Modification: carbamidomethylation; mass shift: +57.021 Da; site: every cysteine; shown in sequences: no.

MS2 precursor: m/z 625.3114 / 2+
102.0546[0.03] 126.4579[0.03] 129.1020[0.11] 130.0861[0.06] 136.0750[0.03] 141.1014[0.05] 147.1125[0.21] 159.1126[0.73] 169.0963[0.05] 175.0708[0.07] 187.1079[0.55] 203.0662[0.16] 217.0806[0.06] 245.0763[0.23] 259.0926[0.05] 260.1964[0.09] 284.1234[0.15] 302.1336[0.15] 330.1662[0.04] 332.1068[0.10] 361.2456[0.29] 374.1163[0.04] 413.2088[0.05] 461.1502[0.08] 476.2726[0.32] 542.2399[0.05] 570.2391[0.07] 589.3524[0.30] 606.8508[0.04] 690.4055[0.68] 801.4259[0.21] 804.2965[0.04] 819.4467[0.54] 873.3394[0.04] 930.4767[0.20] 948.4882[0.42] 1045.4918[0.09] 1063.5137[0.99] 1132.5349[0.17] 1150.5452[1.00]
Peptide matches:
- VSDEETLDTIK	99%
Monoisotopic mass: 1248.6085 Da
Matched intensity: 95%
Backbone bonds with an ion: 10 of 10
Organism: Sordaria macrospora
Measured neutral mass: 1248.608 Da
Order taken from the database: none
Labelled peaks: {"147.1125": "y1", "260.1964": "y2", "361.2456": "y3", "476.2726": "y4", "589.3524": "y5", "690.4055": "y6", "819.4467": "y7", "948.4882": "y8", "1063.5137": "y9", "1150.5452": "y10", "187.1079": "b2", "302.1336": "b3", "129.1020": "y1-H2O", "130.0861": "y1-NH3", "801.4259": "y7-H2O", "930.4767": "y8-H2O", "1045.4918": "y9-H2O", "1132.5349": "y10-H2O", "169.0963": "b2-H2O", "284.1234": "b3-H2O", "159.1126": "a2", "175.0708": "internal-SD-CO", "203.0662": "internal-SD", "217.0806": "internal-DT", "245.0763": "internal-DE", "259.0926": "internal-EE", "330.1662": "internal-TLD", "332.1068": "internal-SDE", "374.1163": "internal-DEE", "461.1502": "internal-SDEE", "102.0546": "imm(E)"}

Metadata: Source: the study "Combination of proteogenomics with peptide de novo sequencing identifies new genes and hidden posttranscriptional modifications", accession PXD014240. This one is from Sordaria macrospora. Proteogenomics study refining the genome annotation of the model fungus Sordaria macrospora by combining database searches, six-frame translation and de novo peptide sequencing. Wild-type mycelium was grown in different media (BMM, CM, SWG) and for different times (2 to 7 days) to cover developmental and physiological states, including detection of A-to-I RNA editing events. Recorded for this sample: strain: R19027 (wild type); genotype: wild type; genome: PRJNA391581; material: mycelium; time: 7 days; medium: BMM liquid medium; method: trypsin digestion, pH 8. Digestion protease: trypsin.